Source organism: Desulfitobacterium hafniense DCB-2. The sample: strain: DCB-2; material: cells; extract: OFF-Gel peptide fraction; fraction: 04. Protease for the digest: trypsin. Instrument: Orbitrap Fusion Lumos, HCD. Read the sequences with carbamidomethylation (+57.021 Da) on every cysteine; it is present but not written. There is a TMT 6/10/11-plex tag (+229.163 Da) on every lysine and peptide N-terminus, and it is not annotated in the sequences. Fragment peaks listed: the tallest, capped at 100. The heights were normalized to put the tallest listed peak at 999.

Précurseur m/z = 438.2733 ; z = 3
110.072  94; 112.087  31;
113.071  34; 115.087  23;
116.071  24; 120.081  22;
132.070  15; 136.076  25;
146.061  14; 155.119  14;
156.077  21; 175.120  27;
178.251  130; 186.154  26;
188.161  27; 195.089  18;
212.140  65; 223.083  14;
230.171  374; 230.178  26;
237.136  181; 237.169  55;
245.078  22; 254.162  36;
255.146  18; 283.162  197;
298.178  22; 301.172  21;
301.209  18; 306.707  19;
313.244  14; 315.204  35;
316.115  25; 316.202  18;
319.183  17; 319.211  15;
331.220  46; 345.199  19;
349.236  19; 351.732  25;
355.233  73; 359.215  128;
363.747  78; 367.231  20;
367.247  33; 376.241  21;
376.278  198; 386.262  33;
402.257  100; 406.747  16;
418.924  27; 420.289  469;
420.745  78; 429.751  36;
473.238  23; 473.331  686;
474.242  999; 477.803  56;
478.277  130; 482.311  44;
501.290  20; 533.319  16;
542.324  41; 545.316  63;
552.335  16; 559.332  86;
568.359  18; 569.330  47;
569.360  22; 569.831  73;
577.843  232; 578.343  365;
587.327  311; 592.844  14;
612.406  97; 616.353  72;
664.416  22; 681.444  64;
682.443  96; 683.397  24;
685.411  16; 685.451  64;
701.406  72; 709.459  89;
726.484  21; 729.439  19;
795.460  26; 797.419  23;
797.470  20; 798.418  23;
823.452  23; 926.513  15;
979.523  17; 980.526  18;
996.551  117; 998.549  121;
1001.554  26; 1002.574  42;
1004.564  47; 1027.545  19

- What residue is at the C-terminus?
  K, that is, lysine.

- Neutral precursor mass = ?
  The calculation (m/z − 1.00728) × 3 returns 1311.798 Da.

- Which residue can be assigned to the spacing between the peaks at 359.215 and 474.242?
  Spacing 115.027 -> aspartate (D), residue mass 115.027.

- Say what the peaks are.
  112.087 -> imm. R-17, 230.171 -> cleaved tag, 237.169 -> y(2)(2+), 254.162 -> int. PR, 306.707 -> y(3)-17(2+), 331.220 -> a(1), 355.233 -> y(4)-17(2+), 359.215 -> b(1), 363.747 -> y(4)(2+), 367.247 -> int. LPR, 376.278 -> y(1), 420.289 -> y(5)(2+), 420.745 -> b(5)(2+), 473.331 -> y(2), 474.242 -> b(2), 477.803 -> y(6)(2+), 559.332 -> a(3), 587.327 -> b(3), 612.406 -> y(3)-17, 709.459 -> y(4)-17, 726.484 -> y(4), 823.452 -> b(5)-17

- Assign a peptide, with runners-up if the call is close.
  - EDLPRPK, 95%

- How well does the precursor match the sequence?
  The calculated m/z comes out at 438.2712, for an error of +4.9 ppm.